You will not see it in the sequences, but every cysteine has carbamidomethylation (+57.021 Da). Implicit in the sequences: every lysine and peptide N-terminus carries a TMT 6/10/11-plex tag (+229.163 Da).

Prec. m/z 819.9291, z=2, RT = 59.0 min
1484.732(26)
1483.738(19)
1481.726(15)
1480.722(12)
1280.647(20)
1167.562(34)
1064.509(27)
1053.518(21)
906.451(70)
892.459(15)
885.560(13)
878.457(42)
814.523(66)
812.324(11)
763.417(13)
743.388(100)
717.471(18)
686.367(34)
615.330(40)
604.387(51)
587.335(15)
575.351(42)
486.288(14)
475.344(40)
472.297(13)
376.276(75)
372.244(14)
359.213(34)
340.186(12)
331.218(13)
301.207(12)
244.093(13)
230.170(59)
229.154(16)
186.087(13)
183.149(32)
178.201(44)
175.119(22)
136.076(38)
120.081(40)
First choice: EISGFEGDTVSLR (0.99)
Mods: only the fixed ones
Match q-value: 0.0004
Species: Mus musculus
Explained peaks: Imm-F (120.08), y1+ (175.12), tag ion (230.17), a1+ (331.22), b1+ (359.21), b2+ (472.30), y5+ (575.35), b5+ (763.42), b6+ (892.46), b8+ (1064.51), y11+ (1167.56), y12+ (1280.65)
Further peaks fit a co-eluting peptide: AANEAGYFNEEM[+15.9949]APIEVK [z=3] - b2+ (372.24), y1+ (376.28), y2+ (475.34), b3+ (486.29), y3+ (604.39), b4+ (615.33), b5+ (686.37), y4+ (717.47), b6+ (743.39), y5+ (814.52), y6+ (885.56), b7+ (906.45), b8+ (1053.52)

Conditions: Sample organism: Mus musculus. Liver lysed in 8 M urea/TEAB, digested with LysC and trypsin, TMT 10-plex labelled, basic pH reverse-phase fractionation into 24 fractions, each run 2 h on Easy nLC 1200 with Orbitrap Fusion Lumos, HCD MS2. Conditions of this sample: run type: fraction series; material: liver; genotype: Hlcs floxed; time: 24 h fasted; tmt mix: eGFP-injected control and iCre-injected Hlcs liver knockout; fraction: 19. The digesting enzyme was trypsin. Measured on Orbitrap Fusion Lumos (HCD).